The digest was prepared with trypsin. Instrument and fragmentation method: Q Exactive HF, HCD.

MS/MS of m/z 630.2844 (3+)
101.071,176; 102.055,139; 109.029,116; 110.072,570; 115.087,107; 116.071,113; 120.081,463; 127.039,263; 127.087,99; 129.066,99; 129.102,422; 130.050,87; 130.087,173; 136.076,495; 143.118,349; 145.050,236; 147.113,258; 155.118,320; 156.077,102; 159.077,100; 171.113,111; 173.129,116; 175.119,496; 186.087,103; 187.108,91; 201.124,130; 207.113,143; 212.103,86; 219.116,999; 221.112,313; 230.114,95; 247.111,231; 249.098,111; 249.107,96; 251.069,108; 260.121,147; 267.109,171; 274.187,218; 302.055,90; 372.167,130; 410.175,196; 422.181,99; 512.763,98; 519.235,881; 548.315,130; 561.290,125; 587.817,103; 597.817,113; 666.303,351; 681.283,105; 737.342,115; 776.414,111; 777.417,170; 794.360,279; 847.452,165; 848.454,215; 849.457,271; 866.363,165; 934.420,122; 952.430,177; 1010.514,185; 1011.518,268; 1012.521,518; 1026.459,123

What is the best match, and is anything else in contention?
EHGVQ(deam)EGQAGTGAFPSC(cam)R - highly likely / EHGVQEGQ(deam)AGTGAFPSC(cam)R - less likely

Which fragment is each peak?
101.071 (imm(Q)), 102.055 (a1), 110.072 (imm(H)), 120.081 (imm(F)), 175.119 (y1), 212.103 (b4++), 230.114 (AGT internal), 249.098 (b2-H2O), 260.121 (y4++), 267.109 (b2), 422.181 (y3), 519.235 (y4), 666.303 (y5), 681.283 (b6), 737.342 (y6), 794.360 (y7), 866.363 (b8), 934.420 (y9-H2O), 952.430 (y9)

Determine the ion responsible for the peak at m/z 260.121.
m/z 260.121 is due to y4++, that is, the last 4 residues (PSCR), charge 2+.

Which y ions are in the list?
y1, y3, y4, y5, y6, y7 and y9.